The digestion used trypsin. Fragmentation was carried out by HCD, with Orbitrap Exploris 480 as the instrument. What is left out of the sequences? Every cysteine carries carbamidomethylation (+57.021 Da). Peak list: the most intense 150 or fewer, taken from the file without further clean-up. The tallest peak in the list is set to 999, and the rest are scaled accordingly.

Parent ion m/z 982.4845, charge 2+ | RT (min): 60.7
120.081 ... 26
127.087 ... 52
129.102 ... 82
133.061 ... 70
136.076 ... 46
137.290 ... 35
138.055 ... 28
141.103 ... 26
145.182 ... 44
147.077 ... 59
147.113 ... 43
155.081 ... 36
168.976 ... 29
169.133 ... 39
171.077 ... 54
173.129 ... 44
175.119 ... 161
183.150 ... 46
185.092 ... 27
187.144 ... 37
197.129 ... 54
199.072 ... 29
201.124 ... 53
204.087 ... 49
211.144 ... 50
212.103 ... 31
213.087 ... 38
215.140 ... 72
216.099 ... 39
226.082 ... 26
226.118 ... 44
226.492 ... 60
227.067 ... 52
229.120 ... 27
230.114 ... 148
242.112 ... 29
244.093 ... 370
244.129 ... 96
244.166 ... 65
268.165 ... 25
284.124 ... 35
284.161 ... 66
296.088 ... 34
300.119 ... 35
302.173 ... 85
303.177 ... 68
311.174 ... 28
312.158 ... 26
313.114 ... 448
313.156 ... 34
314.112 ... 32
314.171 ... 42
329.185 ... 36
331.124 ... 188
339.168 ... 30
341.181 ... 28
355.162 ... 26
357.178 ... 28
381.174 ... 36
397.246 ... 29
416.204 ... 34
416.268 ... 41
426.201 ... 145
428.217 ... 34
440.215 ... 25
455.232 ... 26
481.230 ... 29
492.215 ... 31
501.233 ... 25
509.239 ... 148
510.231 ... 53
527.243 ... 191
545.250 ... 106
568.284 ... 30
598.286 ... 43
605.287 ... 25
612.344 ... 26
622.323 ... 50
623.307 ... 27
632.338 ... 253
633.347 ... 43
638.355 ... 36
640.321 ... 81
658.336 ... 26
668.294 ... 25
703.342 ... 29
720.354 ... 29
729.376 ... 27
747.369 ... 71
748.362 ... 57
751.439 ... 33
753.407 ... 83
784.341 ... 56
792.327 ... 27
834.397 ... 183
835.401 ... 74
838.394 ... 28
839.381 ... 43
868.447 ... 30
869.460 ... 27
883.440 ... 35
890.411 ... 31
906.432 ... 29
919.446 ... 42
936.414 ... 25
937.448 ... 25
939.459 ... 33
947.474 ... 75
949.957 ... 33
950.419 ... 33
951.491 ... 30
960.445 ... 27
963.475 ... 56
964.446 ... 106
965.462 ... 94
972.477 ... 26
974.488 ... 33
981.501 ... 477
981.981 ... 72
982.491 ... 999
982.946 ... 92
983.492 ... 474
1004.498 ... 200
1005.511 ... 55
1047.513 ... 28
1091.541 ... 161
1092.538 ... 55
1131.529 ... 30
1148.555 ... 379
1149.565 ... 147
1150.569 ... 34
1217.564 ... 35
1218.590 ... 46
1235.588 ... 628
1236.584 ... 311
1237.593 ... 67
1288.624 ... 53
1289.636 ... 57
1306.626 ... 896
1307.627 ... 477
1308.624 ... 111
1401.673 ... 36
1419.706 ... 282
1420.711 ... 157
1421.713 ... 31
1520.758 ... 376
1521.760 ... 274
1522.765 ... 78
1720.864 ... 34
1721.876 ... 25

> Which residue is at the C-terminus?
Arginine, written R.

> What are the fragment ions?
mz,ion
1306.626,y(13)
1235.588,y(12)
1307.627,y(13) M+1
313.114,b(3)-H2O
1148.555,y(11)
1520.758,y(15)
244.093,b(2)
1236.584,y(12) M+1
1419.706,y(14)
1521.760,y(15) M+1
632.338,y(5)
1004.498,y(9)
527.243,b(5)-H2O
331.124,b(3)
834.397,y(7)
175.119,y(1)
1091.541,y(10)
1420.711,y(14) M+1
1149.565,y(11) M+1
426.201,b(4)-H2O
1308.624,y(13) M+2
545.250,b(5)
302.173,internal SIT
640.321,b(6)-H2O
1522.765,y(15) M+2
947.474,y(8)
835.401,y(7) M+1
215.140,internal IT
747.369,y(6)
1237.593,y(12) M+2
284.161,internal SIT-H2O
1289.636,y(13)-H2O M+1
1092.538,y(10) M+1
197.129,internal IT-H2O
1288.624,y(13)-H2O
201.124,internal SI
227.067,b(2)-NH3
173.129,internal SI-CO
633.347,y(5) M+1
416.268,y(3)
216.099,a(2)
187.144,internal IT-CO
329.185,internal QSI
1401.673,b(15)-H2O
1217.564,y(12)-H2O
1150.569,y(11) M+2
1720.864,y(17)
1421.713,y(14) M+2
1131.529,y(11)-NH3
311.174,internal QSI-H2O
729.376,b(7)
658.336,b(6)
226.082,b(2)-H2O
1721.876,y(17) M+1

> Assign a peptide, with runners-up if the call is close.
DQSITIASGSGLSDSEIQR
Confidence in the match: 0.99
Lower-ranked matches: -

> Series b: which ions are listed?
b2, b3, b5, b6 and b7.

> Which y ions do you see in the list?
y1, y3, y5, y6, y7, y8, y9, y10, y11, y12, y13, y14, y15 and y17.

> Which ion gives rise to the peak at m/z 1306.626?
The peak at m/z 1306.626 is y(13): the last 13 residues (ASGSGLSDSEIQR), charge 1+.